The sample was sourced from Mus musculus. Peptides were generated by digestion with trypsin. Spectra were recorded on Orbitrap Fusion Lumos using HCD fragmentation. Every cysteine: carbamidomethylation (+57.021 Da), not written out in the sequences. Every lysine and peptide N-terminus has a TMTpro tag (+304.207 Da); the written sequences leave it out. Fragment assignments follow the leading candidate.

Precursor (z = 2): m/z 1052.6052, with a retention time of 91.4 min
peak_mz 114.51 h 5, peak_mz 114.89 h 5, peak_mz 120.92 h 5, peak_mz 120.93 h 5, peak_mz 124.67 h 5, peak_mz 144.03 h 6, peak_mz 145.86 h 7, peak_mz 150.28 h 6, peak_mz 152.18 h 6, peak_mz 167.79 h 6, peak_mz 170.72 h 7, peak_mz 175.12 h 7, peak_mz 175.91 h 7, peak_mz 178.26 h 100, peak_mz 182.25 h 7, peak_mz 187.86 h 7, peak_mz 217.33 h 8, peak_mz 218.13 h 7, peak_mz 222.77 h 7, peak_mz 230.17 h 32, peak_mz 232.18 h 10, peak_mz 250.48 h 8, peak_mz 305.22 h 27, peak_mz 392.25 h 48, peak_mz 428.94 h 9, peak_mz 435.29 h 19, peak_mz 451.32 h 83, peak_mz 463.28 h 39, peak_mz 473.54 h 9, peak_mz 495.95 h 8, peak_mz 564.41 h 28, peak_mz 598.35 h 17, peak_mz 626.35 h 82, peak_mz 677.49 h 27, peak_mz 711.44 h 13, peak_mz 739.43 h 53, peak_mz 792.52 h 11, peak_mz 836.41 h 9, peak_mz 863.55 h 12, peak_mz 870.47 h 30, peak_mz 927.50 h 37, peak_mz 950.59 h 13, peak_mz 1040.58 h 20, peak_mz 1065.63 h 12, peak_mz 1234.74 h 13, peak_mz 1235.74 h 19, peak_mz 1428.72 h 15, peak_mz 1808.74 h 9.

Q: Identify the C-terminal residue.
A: Lysine [K].

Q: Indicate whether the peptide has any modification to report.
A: The answer is no.

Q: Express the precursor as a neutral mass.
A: 2103.196 Da, from (m/z − 1.00728) × 2.

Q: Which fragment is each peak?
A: 305.22 -> cleaved tag; 392.25 -> b1; 435.29 -> a2; 451.32 -> y1; 463.28 -> b2; 564.41 -> y2; 598.35 -> a3; 626.35 -> b3; 677.49 -> y3; 711.44 -> a4; 739.43 -> b4; 792.52 -> y4; 863.55 -> y5; 870.47 -> b5; 927.50 -> b6; 950.59 -> y6; 1040.58 -> b7; 1234.74 -> y9; 1235.74 -> y9 isotope

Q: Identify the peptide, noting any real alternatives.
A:
* SAYLMGLNSADLLK | 99%

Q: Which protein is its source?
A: Myosin-6 (Myh6, Q02566), residues 385 to 398 (shared; other genes: 1).

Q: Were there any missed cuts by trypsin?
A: Missed cleavages: none.

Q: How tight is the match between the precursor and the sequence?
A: A theoretical m/z of 1052.6020 puts the error at +3.0 ppm.

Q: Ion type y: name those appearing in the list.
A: y1, y2, y3, y4, y5, y6 and y9.